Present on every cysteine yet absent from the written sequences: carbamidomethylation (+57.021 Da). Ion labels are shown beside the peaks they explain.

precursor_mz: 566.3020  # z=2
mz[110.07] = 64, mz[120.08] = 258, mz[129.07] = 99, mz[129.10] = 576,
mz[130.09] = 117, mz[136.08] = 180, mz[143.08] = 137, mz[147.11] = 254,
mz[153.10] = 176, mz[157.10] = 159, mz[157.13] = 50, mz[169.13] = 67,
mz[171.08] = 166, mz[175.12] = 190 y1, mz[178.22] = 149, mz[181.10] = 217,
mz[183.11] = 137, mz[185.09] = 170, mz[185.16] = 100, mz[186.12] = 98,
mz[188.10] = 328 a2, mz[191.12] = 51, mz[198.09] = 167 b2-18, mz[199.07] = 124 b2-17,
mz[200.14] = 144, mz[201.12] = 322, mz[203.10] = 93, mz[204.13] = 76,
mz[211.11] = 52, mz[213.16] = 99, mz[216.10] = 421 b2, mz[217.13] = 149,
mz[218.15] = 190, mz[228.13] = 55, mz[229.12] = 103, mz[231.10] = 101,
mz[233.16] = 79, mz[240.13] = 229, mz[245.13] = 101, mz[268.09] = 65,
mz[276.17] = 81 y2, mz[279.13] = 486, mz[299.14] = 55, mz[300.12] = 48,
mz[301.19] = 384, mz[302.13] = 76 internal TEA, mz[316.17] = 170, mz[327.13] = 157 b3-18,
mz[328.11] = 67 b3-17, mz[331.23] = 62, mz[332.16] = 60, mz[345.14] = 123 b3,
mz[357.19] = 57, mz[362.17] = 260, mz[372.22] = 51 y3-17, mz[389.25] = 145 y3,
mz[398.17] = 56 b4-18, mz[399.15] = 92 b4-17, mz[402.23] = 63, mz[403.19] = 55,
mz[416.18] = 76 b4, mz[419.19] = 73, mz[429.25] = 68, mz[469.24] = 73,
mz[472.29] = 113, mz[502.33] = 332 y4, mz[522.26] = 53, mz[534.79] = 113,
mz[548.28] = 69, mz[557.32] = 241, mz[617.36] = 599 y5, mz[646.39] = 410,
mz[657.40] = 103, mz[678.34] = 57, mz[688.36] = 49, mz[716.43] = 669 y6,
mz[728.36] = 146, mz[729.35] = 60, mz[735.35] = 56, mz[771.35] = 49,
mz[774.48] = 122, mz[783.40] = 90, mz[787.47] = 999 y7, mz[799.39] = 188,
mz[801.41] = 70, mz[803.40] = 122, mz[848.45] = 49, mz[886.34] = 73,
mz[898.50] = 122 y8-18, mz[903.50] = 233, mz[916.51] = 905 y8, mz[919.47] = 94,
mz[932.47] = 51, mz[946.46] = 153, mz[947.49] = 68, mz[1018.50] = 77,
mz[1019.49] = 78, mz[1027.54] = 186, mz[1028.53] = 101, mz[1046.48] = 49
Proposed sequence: NTEAVDLITR
Conf.: firm, 99%
Theoretical neutral mass: 1130.5932 Da
Mass error: -3.3 ppm
Bonds covered: 8 of 9
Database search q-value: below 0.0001
Taxon: Homo sapiens
Measured neutral mass: 1130.589 Da
Order not shown by the fragments: N1-T2

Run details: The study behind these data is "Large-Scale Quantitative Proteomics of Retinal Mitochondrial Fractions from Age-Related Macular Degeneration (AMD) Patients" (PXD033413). Derived from Homo sapiens. RPE pellets freeze/thawed, differential centrifugation to organelle-enriched fraction; surfactant cocktail extraction, precipitation, on-pellet tryptic digestion; nano-LC (65 cm C18, 180 min) Orbitrap Fusion Lumos DDA, HCD, 240k MS1 (IonStar label-free). The sample: material: retinal pigment epithelium, organelle-enriched fraction; clinical group: early AMD (Minnesota Grading System stage 2). The peptides result from digestion with trypsin. The spectra were recorded on Orbitrap Fusion Lumos.